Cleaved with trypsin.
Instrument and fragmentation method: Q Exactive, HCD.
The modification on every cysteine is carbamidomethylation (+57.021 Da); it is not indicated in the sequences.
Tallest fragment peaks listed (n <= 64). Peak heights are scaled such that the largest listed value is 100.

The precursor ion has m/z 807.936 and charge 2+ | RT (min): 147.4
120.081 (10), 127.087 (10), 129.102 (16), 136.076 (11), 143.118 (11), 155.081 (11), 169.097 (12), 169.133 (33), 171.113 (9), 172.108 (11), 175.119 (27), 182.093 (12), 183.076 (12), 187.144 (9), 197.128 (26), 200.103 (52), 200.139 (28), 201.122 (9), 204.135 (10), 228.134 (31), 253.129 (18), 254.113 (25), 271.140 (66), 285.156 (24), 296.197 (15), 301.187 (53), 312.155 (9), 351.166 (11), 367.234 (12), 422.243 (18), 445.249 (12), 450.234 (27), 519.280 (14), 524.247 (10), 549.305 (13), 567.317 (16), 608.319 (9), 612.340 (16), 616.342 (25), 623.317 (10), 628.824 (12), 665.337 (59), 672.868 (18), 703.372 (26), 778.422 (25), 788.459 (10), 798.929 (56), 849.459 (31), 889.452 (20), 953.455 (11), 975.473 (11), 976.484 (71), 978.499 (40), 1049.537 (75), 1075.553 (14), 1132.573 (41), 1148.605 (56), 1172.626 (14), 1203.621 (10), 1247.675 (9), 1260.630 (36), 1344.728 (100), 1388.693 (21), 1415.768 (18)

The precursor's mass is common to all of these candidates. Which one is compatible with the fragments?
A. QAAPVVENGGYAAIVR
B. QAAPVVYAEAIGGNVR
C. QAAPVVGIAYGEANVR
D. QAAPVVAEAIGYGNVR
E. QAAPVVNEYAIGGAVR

Final answer: D, QAAPVVAEAIGYGNVR. b and y ions matched to peaks: 9 for A, 10 for B, 9 for C, 15 for D and 9 for E.

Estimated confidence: 99%
Interpreted peaks:
mz,ion
1344.728,y13+
1049.537,y10+
271.140,b3+
665.337,y6+
798.929,p-H2O++
1148.605,y11+
200.103,b2+
978.499,y9+
169.133,int PV-CO
849.459,y8+
450.234,b5-NH3+
175.119,y1+
197.128,int PV
254.113,b3-NH3+
778.422,y7+
672.868,y13++
253.129,b3-H2O+
1415.768,y14+
567.317,int PVVAEA
296.197,int PVV
549.305,b6-NH3+
169.097,int AP
183.076,b2-NH3+
445.249,y4+
367.234,int APVV
182.093,b2-H2O+
351.166,b4-NH3+
172.108,a2+
136.076,Y immonium
143.118,int VA-CO
171.113,int VA
1247.675,y12+
608.319,y5+
Another precursor seems to contribute: NLGAGAGVSWSPSSGLR, charge 2, m/z 808.41; its peaks: b2+ 228.134, b3+ 285.156, y6+ 616.342, y7+ 703.372, y8+ 889.452, y9+ 976.484, y10+ 1075.553, y11+ 1132.573, y13+ 1260.630, y15+ 1388.693